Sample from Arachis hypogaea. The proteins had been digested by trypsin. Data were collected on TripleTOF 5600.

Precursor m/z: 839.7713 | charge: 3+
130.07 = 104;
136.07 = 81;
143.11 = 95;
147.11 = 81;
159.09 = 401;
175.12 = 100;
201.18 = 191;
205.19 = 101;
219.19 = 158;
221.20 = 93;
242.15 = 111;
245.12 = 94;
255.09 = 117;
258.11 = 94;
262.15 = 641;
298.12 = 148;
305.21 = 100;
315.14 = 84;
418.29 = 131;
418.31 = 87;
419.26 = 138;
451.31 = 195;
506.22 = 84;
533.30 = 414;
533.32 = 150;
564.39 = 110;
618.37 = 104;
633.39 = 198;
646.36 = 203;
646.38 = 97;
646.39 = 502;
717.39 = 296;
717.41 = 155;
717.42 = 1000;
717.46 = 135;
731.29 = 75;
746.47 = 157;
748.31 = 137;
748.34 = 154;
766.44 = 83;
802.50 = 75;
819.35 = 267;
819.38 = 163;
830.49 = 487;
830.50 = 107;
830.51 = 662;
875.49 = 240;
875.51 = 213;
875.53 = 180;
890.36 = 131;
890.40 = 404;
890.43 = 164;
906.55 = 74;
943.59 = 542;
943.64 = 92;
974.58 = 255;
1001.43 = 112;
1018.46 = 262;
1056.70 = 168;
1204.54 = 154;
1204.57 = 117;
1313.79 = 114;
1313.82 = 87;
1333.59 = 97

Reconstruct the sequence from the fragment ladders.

Precursor (3+) at m/z 839.7713: neutral mass 2516.292 Da.

y ions read from the C-terminal end; the starting point is water plus a proton (19.018):
y1 175.12: +156.10 = R
y2 262.15: +87.03 = S
y4 506.22: +244.07 = possibly D + E, or M(+15.99) + P
y6 748.31: +242.09 = possibly N + Q
y7 819.35: +71.04 = A
y8 890.40: +71.05 = A
y9 1018.46: +128.06 = Q
y10 1204.54: +186.08 = W
y11 1333.59: +129.05 = E
From the end of the y ladder to the whole peptide (MH+): 1183.71 = a gap, left open

In the b series, reading runs from the N-terminus and begins at a proton (1.007):
b1 419.26: +418.25 = N with the terminal +304.21
b2 533.30: +114.04 = N
b3 646.38: +113.08 = L/I
b4 717.42: +71.04 = A
b5 830.50: +113.08 = L/I
b6 943.59: +113.09 = L/I
b(n) 1313.79: +370.20 = a gap, left open

Joining the ladders at b 943.59 and y 1333.59: 241.13 = possibly L/I + Q

What the steps support is [+304.2054]-NNLALL{241.13}EWQAA{242.09}{244.07}SR; they leave the rest open. Leu and Ile weigh the same, so both are written L.

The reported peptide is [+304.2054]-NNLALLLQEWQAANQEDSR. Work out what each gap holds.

LQ weighs 241.143, for the gap of 241.13.
NQ weighs 242.102, for the gap of 242.09.
ED weighs 244.070, for the gap of 244.07.
Total: 2516.293 Da calculated, 2516.292 Da from the precursor.

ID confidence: 0.99
Peaks accounted for: imm. W at 159.09, y_1 at 175.12, LQ internal at 242.15, y_2-NH3 at 245.12, QE internal at 258.11, y_2 at 262.15, cleaved tag at 305.21, WQ internal at 315.14, b_1 at 419.26, y_4 at 506.22, b_2 at 533.30, b_3 at 646.38, b_4 at 717.42, y_6-NH3 at 731.29, y_6 at 748.31, y_7 at 819.35, b_5 at 830.50, y_8 at 890.40, b_6 at 943.59, y_9-NH3 at 1001.43, y_9 at 1018.46, y_10 at 1204.54, b_9 at 1313.79, y_11 at 1333.59